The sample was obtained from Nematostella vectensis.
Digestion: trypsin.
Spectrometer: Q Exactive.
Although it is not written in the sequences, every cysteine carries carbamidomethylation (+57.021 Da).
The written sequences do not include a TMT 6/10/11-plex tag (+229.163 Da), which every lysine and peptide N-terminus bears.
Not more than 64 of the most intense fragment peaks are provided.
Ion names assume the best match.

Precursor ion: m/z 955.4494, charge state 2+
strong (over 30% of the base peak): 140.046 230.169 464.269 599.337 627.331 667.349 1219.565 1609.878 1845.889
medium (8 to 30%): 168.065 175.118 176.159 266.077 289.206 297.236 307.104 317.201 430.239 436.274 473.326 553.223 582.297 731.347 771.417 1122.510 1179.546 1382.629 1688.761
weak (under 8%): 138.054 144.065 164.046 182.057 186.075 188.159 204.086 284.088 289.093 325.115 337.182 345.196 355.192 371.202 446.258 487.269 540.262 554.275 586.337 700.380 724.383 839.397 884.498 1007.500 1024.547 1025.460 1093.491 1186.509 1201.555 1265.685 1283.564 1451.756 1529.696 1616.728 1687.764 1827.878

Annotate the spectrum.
{"b3": 627.331, "y7-CH4SO": 667.349, "y13-CH4SO": 1219.565, "b2": 464.269, "tag ion": 230.169, "a3": 599.337, "b1": 317.201, "y7": 731.347, "a2": 436.274, "b9": 1179.546, "y12-CH4SO": 1122.510, "PPGEGD internal": 553.223, "y1": 175.118, "y14-CH4SO": 1382.629, "a1": 289.206, "y4": 430.239, "y9-CH4SO": 839.397, "y11-CH4SO": 1025.460, "y13": 1283.564, "y15-CH4SO": 1529.696, "b4": 724.383, "b2-H2O": 446.258, "b7": 1007.500, "y12": 1186.509, "b14-H2O": 1616.728}

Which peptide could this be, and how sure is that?
1. SFYPPGEGDGPM(+15.99)GPTR (very high)

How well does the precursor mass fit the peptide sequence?
The computed m/z is 955.4512; the error is therefore -1.9 ppm.

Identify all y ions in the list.
y1, y4, y7, y12 and y13.